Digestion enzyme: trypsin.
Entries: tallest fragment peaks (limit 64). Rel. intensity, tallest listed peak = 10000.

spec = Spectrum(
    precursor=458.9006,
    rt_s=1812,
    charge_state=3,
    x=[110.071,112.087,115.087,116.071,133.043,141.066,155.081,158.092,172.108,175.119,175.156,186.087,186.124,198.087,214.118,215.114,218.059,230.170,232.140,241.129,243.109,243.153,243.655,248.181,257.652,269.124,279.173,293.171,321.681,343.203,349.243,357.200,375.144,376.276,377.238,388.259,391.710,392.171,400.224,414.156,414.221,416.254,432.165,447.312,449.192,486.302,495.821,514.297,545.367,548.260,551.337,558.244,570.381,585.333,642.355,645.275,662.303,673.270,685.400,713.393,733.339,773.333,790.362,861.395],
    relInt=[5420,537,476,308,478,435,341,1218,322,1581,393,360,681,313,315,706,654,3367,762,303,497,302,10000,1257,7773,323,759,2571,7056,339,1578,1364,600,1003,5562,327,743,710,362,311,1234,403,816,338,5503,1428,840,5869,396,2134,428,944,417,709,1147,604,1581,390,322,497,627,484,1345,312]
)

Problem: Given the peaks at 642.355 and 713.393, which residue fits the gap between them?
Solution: The gap is 71.038, which matches alanine (A), residue mass 71.037.

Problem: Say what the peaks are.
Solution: 110.071: imm(H), 112.087: imm(R-NH3), 133.043: imm(C(cam)), 158.092: y1-NH3, 175.119: y1, 186.087: int AN, 186.124: int NV-CO, 214.118: int NV, 215.114: y2-NH3, 218.059: int GC[+57.0215], 230.170: tag ion, 232.140: y2, 243.109: int GAN, 257.652: b2++, 293.171: b3++, 321.681: b4++, 349.243: a1, 357.200: b5++, 375.144: y3-NH3, 377.238: b1, 392.171: y3, 414.221: b6++, 432.165: y4-NH3, 449.192: y4, 486.302: a2, 514.297: b2, 548.260: y5, 585.333: b3, 642.355: b4, 645.275: y6-NH3, 662.303: y6, 685.400: a5, 713.393: b5, 733.339: y7, 773.333: y8-NH3, 790.362: y8, 861.395: y9

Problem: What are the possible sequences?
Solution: [+229.1629]-FHAGANVGC[+57.0215]GR 0.99